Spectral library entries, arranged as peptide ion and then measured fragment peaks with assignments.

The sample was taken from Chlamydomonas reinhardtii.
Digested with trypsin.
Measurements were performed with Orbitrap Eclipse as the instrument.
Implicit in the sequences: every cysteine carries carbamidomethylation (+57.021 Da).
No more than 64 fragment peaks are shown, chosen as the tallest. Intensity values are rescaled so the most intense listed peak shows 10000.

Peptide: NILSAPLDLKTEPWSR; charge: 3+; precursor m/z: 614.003
- (155.12,693)
- (175.12,161) [y_1]
- (181.52,715)
- (183.11,1158) [LS-H2O internal]
- (183.15,308)
- (200.13,130)
- (200.14,8765) [a_2]
- (201.12,264) [LS internal]
- (228.13,3115) [b_2]
- (254.15,263)
- (260.16,232)
- (324.19,115) [b_3-NH3]
- (326.17,1273) [PLD internal]
- (341.22,952) [b_3]
- (397.21,146) [APLD internal]
- (411.26,191)
- (439.25,171) [PLDL internal]
- (466.23,175)
- (508.78,255) [y_8++]
- (510.29,127)
- (545.28,1516) [y_4]
- (561.78,140)
- (562.28,569)
- (566.29,376) [y_9++]
- (567.35,193) [PLDLK internal]
- (579.32,310) [b_6-NH3]
- (597.33,150)
- (602.65,170)
- (603.32,202)
- (608.33,172) [precursor-NH3+++]
- (618.82,149)
- (622.84,200) [y_10++]
- (662.36,314) [y_11-H2O++]
- (671.36,3997) [y_11++]
- (671.39,140)
- (674.33,462) [y_5]
- (683.35,472)
- (697.87,121) [y_12-H2O++]
- (706.88,1385) [y_12++]
- (724.36,190)
- (724.86,1000)
- (733.37,141)
- (733.87,492)
- (741.89,151)
- (750.40,4265) [y_13++]
- (775.37,1445) [y_6]
- (776.41,113)
- (777.41,120)
- (781.37,141)
- (781.41,528)
- (790.41,288)
- (797.93,371) [y_14-H2O++]
- (798.44,455) [y_14-H2O++ isotope]
- (806.94,10000) [y_14++]
- (846.95,295)
- (847.45,551)
- (868.47,563)
- (903.47,934) [y_7]
- (904.52,120)
- (1016.55,1117) [y_8]
- (1068.59,137)
- (1131.58,740) [y_9]
- (1244.67,240) [y_10]
- (1341.71,494) [y_11]
Estimated confidence: 0.99